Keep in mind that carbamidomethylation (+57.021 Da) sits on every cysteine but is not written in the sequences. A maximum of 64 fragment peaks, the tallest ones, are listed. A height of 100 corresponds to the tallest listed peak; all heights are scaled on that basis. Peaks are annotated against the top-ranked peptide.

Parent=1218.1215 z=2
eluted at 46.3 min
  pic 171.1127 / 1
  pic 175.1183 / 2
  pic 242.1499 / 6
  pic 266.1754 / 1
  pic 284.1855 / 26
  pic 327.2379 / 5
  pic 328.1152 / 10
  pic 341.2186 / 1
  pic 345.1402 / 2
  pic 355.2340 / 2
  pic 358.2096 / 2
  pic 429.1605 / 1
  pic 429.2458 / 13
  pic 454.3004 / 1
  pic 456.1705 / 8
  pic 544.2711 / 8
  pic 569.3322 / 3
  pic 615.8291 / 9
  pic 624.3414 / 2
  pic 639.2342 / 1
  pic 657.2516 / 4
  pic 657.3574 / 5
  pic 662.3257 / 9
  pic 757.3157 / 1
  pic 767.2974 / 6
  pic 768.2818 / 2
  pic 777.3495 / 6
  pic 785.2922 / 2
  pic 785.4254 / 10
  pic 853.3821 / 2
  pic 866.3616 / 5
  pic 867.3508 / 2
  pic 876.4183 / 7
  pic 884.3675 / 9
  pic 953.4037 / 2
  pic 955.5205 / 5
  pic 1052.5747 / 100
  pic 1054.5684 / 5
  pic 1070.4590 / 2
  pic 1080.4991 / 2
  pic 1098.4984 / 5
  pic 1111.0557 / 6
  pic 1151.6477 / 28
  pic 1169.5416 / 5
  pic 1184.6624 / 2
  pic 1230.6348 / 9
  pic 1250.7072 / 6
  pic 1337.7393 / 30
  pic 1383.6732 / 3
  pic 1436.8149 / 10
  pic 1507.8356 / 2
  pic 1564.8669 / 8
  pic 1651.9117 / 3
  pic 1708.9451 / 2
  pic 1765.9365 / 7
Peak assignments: 358.2096 (y4), 429.2458 (y5), 544.2711 (y6), 657.3574 (y7), 785.4254 (y8), 955.5205 (y10), 1052.5747 (y11), 1151.6477 (y12), 1250.7072 (y13), 1337.7393 (y14), 1436.8149 (y15), 1507.8356 (y16), 1564.8669 (y17), 1651.9117 (y18), 1708.9451 (y19), 1765.9365 (y20), 1111.0557 (y24++), 1098.4984 (b12), 1383.6732 (b15), 853.3821 (b9-H2O), 1080.4991 (b12-H2O), 171.1127 (internal-AV), 242.1499 (internal-IQ), 328.1152 (internal-PDD), 355.2340 (internal-IQI), 429.1605 (internal-TPDD), 456.1705 (internal-PDDQ)
Best match: LTPDDQGGSGAVSVVPGIQIDAGGPK - 99%
Modifications: none; Chemical formula: C104H171N29O38; Calculated mass: 2434.2340 Da; Backbone bonds with an ion: 17 of 25; Organism: Myxococcus xanthus; Observed mass: 2434.228 Da

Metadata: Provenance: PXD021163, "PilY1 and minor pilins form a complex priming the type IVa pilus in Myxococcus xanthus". Biological source: Myxococcus xanthus DK 1622. Proteins were digested with trypsin. Which instrument? Q Exactive.